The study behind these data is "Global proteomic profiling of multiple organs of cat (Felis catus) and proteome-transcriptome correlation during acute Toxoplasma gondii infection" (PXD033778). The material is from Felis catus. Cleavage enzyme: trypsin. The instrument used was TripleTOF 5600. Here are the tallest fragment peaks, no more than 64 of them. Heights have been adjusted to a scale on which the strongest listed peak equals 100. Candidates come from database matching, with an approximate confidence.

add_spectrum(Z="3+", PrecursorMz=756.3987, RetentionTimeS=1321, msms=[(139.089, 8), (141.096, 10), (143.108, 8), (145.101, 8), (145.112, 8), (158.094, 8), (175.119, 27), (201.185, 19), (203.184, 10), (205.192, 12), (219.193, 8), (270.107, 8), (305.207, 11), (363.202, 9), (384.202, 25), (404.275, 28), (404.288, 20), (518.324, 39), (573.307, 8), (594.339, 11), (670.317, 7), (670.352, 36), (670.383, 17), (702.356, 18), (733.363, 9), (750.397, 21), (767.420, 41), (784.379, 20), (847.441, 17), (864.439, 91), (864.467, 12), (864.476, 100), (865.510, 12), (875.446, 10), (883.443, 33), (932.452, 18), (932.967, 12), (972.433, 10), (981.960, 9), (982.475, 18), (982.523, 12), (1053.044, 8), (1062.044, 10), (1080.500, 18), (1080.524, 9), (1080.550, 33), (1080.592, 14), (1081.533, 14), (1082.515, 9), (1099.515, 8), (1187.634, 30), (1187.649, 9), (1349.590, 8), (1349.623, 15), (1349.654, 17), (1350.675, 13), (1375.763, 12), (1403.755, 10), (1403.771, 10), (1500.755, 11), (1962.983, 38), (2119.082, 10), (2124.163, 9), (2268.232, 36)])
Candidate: [iTRAQ8plex]-VNPFRPGDSEPPPAAGAQR
Confidence: 99%
Molecular formula: C92[13C]7H155N30[15N]O30
Calculated mass: 2266.1761 Da
Mass error: -0.8 ppm
Share of listed intensity explained: 32%
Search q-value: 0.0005
Measured neutral mass: 2266.174 Da
Fragment ions: {"y1-NH3": 158.09, "y1": 175.12, "int PGD": 270.11, "int PPPA": 363.20, "b1": 404.28, "b2": 518.32, "y6": 573.31, "y7": 670.35, "b10^2": 702.36, "precursor-H2O^3": 750.40, "y8": 767.42, "y9-NH3": 847.44, "y9": 864.47, "y17^2": 875.45, "y18^2": 932.45, "y11": 1080.55, "b8": 1187.65, "y14": 1349.65, "b11": 1500.76}